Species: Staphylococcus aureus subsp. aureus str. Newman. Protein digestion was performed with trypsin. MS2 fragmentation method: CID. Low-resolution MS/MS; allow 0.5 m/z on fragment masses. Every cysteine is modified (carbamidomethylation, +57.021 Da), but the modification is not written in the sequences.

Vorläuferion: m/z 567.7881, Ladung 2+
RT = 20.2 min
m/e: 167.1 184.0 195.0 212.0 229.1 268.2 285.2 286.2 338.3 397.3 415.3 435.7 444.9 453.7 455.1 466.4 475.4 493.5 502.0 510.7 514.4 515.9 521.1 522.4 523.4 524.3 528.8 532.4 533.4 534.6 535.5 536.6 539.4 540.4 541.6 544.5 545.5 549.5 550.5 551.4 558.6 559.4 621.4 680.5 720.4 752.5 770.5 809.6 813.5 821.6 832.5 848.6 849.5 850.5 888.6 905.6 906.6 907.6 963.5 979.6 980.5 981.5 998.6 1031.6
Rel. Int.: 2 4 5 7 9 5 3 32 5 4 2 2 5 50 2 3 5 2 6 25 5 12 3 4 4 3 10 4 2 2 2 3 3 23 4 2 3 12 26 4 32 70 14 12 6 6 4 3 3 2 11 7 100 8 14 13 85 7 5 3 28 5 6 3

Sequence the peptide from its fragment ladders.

The uncharged mass of the precursor at m/z 567.7881 (2+) is 1133.562 Da.

From the C-terminus, the y series, with water plus one proton (19.018) as its origin:
y? 286.2: +267.2 = a stretch that the mass alone does not identify
y? 415.3: +129.1 = E
y? 514.4: +99.1 = V
y? 680.5: +166.1 = a stretch that the mass alone does not identify
y? 809.6: +129.1 = E
y? 906.6: +97.0 = P
Difference between MH+ and the last y ion: 228.0 = a gap that could be D + L/I, or E + V, or M + P, or N + N

We read the b series from the N-terminus, starting from a proton (1.007):
b2 229.1: +228.1 = a gap that could be D + L/I, or E + V, or M + P, or N + N
b? 621.4: +392.3 = a stretch that the mass alone does not identify
b? 720.4: +99.0 = V
b? 849.5: +129.1 = E
b? 980.5: +131.0 = M
Remainder from the last b ion to MH+ minus water: 136.1 = a stretch that the mass alone does not identify

Partial sequence: (228.1 Da)PE(166.1 Da)VEM(136.1 Da).

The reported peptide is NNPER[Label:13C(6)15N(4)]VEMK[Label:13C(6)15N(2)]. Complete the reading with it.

- NN: calculated 228.086, observed 228.1
- R[Label:13C(6)15N(4)]: calculated 166.109, observed 166.1
- K[Label:13C(6)15N(2)]: calculated 136.109, observed 136.1
The peptide's calculated mass is 1133.562 Da.

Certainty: firm
Annotated peaks: 849.5: b7; 906.6: y7; 453.7: y7²⁺; 558.6: parent-H2O²⁺; 286.2: y2; 980.5: b8; 510.7: y8²⁺; 888.6: y7-H2O; 621.4: b5; 680.5: y5; 832.5: b7-NH3; 229.1: b2; 850.5: b7 13C; 907.6: y7 13C; 720.4: b6; 268.2: y2-H2O; 963.5: b8-NH3; 981.5: b8 13C; 514.4: y4; 397.3: y3-H2O; 809.6: y6; 415.3: y3